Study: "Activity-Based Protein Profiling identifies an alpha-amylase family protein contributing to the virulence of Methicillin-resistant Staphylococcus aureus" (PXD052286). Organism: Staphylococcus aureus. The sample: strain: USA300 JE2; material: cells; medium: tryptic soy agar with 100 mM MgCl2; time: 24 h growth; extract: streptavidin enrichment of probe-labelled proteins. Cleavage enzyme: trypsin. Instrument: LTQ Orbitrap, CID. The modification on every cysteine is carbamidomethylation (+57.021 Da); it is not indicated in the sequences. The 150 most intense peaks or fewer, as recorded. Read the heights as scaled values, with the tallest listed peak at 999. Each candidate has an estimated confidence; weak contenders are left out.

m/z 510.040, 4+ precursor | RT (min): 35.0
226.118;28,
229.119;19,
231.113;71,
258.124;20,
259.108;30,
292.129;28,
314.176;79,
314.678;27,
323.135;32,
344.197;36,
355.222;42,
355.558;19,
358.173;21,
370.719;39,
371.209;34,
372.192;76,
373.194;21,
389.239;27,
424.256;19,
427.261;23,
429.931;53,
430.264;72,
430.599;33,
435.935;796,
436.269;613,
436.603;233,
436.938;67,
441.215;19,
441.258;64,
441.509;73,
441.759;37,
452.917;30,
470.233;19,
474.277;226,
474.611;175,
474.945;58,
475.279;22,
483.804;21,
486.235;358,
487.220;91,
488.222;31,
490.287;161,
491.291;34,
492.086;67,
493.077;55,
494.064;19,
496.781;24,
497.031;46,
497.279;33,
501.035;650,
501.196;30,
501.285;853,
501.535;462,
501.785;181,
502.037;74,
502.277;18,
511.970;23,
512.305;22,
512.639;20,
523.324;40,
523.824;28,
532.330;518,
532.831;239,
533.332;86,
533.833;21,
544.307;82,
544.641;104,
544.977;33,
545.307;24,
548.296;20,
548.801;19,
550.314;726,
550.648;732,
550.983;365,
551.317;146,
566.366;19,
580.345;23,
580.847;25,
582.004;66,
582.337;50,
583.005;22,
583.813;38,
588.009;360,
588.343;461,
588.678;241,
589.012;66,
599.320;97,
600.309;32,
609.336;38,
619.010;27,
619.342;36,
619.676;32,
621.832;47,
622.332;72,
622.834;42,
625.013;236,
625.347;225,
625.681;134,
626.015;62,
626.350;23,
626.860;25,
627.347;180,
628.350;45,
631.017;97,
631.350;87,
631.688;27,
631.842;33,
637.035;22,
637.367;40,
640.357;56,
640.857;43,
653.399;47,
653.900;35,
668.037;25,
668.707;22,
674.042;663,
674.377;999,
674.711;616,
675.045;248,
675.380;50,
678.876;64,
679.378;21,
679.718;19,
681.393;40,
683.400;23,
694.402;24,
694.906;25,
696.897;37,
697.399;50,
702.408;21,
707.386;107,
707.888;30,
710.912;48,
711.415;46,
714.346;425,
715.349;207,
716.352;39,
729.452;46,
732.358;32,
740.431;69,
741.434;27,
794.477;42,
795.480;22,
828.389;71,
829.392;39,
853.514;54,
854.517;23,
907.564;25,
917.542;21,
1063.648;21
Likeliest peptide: QFLDLDNKPILIHTLEK
P(correct): 65%
Next best: QFLDIDNKPILIHTIEK (confidence 30%)
Neutral mass: 2036.131 Da
Ion assignments, assuming the first:
435.935: y11³⁺
436.269: y11³⁺+i
532.330: y9²⁺
714.346: b6-H2O
486.235: b4-H2O
532.831: y9²⁺+i
436.603: y11³⁺+2i
474.277: y12³⁺
715.349: b6-H2O+i
627.347: y5
474.611: y12³⁺+i
490.287: y4
631.017: b16³⁺
599.320: b5-H2O
487.220: b4-NH3
631.350: b16³⁺+i
533.332: y9²⁺+2i
314.176: y5²⁺
372.192: b3-NH3
441.509: y15⁴⁺+i
828.389: b7-H2O
740.431: y6
436.938: y11³⁺+3i
441.258: y15⁴⁺
474.945: y12³⁺+2i
640.357: b11-H2O²⁺
853.514: y7
697.399: b12-H2O²⁺+i
710.912: y12²⁺
653.399: y11²⁺
711.415: y12²⁺+i
628.350: y5+i
640.857: b11-H2O²⁺+i
355.222: y9³⁺
523.324: y9-H2O²⁺
637.367: y16³⁺+i
829.392: b7-H2O+i
370.719: y6²⁺
716.352: b6-H2O+2i
609.336: y5-H2O
583.813: b10-H2O²⁺
441.759: y15⁴⁺+2i
696.897: b12-H2O²⁺
653.900: y11²⁺+i
371.209: b3-H2O
491.291: y4+i
600.309: b5-NH3
732.358: b6
488.222: b4-NH3+i
259.108: b2-NH3
523.824: y9-H2O²⁺+i
314.678: y5²⁺+i
741.434: y6+i
631.688: b16³⁺+2i
389.239: y3
511.970: y13³⁺
427.261: y7²⁺
854.517: y7+i
637.035: y16³⁺
475.279: y12³⁺+3i
512.305: y13³⁺+i
358.173: int DNK
533.833: y9²⁺+3i
483.804: y8²⁺
373.194: b3-NH3+i
1063.648: y9
258.124: b2-H2O
512.639: y13³⁺+2i
229.119: int LD
355.558: y9³⁺+i
679.718: p³⁺